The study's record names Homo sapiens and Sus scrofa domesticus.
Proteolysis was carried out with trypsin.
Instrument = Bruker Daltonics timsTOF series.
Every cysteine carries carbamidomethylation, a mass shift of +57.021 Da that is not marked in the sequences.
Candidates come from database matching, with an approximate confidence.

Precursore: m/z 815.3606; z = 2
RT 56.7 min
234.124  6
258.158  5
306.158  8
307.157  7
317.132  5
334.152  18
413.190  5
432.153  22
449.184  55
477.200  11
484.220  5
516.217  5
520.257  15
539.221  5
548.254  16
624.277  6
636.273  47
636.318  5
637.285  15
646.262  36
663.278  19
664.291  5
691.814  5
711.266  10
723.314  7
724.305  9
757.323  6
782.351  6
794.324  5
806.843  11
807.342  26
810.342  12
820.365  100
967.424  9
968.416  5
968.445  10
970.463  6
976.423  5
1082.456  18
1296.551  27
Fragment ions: 539.221 -> y6; 636.273 -> y7 +P; 723.314 -> y8 +S; 820.365 -> y9 +P; 967.424 -> y10 +F; 484.220 -> y10++; 1082.456 -> y11 +D; 1296.551 -> y13 +DV; 334.152 -> b2 +WF; 449.184 -> b3 +D; 548.254 -> b4 +V; 663.278 -> b5 +D; 810.342 -> b6 +F; 691.814 -> b12++; 976.423 -> b8-H2O; 306.158 -> a2; 520.257 -> a4; 782.351 -> a6; 806.843 -> precursor-NH3++; 477.200 -> internal FDVD
Match: WFDVDFPSPGPHGGD (prob. 99%)
Modified residues: none | Precursor mass error: +10.5 ppm | Backbone bonds with an ion: 9 of 14 | Neutral mass: 1628.707 Da | Residues whose order the peaks leave open: W1-F2, G10-H12, G13-D15